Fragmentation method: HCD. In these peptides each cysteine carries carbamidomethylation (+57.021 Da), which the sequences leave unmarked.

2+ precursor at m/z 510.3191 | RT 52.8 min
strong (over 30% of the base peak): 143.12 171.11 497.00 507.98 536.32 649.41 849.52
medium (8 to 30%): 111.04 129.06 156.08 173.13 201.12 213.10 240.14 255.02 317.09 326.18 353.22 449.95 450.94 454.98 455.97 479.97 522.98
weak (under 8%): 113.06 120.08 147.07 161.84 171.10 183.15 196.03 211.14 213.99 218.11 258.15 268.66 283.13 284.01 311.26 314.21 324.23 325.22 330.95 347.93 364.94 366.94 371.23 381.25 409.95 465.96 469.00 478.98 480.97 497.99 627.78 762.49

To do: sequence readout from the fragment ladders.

Neutral mass 1018.624 Da (precursor m/z 510.3191, 2+).

The y series goes from the C-terminus, and its starting value is water plus a proton (19.018):
y1 156.08: +137.06 = H
y2 213.10: +57.02 = G
y3 326.18: +113.08 = L/I
y5 536.32: +210.14 = a gap that may be L/I + P (this step gives no order)
y6 649.41: +113.09 = L/I
y7 762.49: +113.08 = L/I
y8 849.52: +87.03 = S
Subtract the last y ion from the whole peptide (MH+): 170.11 = a gap that may be A + V, or G + L/I (this step gives no order)

b series, N-terminal residue first, counted from a proton (1.007):
b2 171.11: +170.10 = a gap that may be A + V, or G + L/I (this step gives no order)
b3 258.15: +87.04 = S
b4 371.23: +113.08 = L/I

Partial sequence: [170.10 Da]SLL[210.14 Da]LGH. Each L may be isoleucine.

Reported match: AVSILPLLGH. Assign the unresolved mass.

170.10 = AV (calculated 170.106)
210.14 = PL (calculated 210.137)
The whole peptide comes to 1018.618 Da, against 1018.624 measured.

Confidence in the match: 0.99
Fragment annotation: {"143.12": "a2", "156.08": "y1", "171.11": "b2", "173.13": "internal SI-CO", "183.15": "internal LP-CO", "201.12": "internal SI", "211.14": "internal LP", "213.10": "y2", "240.14": "b3-H2O", "258.15": "b3", "268.66": "y5^2", "314.21": "internal SIL", "324.23": "internal ILP", "326.18": "y3", "353.22": "b4-H2O", "371.23": "b4", "381.25": "internal PLLG", "536.32": "y5", "649.41": "y6", "762.49": "y7", "849.52": "y8"}